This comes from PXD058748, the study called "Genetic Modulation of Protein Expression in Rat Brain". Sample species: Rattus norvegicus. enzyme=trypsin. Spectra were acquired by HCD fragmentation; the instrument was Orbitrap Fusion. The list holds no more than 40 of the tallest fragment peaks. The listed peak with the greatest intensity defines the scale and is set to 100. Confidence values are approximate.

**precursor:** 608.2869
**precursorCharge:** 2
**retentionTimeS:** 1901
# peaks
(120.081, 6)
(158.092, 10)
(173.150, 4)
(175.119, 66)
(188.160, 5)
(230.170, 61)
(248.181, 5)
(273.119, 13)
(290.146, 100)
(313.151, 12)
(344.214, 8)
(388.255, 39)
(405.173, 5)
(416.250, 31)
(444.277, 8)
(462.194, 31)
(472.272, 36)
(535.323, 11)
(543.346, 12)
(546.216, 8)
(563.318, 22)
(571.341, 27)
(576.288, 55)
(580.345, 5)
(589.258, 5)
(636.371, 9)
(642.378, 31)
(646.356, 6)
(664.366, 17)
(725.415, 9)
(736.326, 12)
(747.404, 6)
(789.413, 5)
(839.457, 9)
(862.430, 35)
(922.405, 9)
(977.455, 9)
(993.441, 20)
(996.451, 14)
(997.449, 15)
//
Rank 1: [TMT6plex]-WFTM[Oxidation]DDR, probability 99%
Molecular formula: C51[13C]4H79N12[15N]O16S
Theoretical neutral mass: 1214.5593 Da
Error: -0.0 ppm
Share of listed intensity explained: 65%
Backbone bonds with an ion: 6 of 6
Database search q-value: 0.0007
Order not shown by the fragments: none
Annotated peaks:
120.08: Imm-F
158.09: y1-NH3
175.12: y1
230.17: intact tag
273.12: y2-NH3
290.15: y2
388.26: a1
405.17: y3
416.25: b1
535.32: a2
563.32: b2
576.29: prec-CH4SO++
589.26: y5-CH4SO
636.37: a3
646.36: b3-H2O
664.37: b3
736.33: y6-CH4SO
747.40: b4-CH4SO
862.43: b5-CH4SO
977.46: b6-CH4SO